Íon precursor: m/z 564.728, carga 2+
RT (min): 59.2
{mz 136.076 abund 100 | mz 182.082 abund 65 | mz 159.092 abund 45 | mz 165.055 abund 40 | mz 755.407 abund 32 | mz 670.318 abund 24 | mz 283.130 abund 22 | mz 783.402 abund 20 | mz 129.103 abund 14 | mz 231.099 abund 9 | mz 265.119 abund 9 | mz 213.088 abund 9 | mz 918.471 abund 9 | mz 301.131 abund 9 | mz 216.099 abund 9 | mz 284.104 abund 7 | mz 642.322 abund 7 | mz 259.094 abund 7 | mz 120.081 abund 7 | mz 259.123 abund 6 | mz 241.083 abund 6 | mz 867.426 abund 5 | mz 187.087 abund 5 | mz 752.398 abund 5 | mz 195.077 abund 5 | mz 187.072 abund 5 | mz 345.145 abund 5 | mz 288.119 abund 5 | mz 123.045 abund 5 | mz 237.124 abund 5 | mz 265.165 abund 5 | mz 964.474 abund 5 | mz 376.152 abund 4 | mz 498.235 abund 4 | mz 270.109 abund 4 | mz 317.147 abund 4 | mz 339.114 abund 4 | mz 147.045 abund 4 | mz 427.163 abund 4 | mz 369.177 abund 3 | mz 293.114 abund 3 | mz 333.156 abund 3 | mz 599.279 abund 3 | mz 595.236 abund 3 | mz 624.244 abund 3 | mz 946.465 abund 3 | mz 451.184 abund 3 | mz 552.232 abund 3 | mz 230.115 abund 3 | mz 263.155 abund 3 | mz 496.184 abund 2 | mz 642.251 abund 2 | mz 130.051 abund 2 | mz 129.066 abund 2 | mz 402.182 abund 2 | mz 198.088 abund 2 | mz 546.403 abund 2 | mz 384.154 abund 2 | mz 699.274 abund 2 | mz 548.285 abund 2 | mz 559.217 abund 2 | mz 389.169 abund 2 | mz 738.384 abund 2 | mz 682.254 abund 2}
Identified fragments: y1 +Y 182.082, y2 +T 283.130, b2 +EE 259.094, b4 +WN 559.217, y2-H2O 265.119, y4-H2O 451.184, y5-H2O 552.232, b2-H2O 241.083, b3-H2O 427.163, b5-H2O 642.251, b6-H2O 699.274, a2 231.099, internal-GE 187.072, internal-NT-H2O 198.088, internal-NT 216.099, internal-TGE-H2O 270.109, internal-TGE 288.119, internal-WN 301.131, internal-TGET 389.169, immonium Y 136.076, immonium W 159.092
Top candidate: EEWNTGETY - very strong, 99%
Theoretical neutral mass: 1127.4407 Da; Intensity explained: 52%; Cleavages seen: 4 of 8; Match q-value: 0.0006; Protein's organism: Homo sapiens

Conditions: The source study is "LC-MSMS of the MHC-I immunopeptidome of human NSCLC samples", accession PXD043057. Sample source (organism): Homo sapiens. Peptides analyzed as is, no protease digest. Analysis was carried out on orbitrap.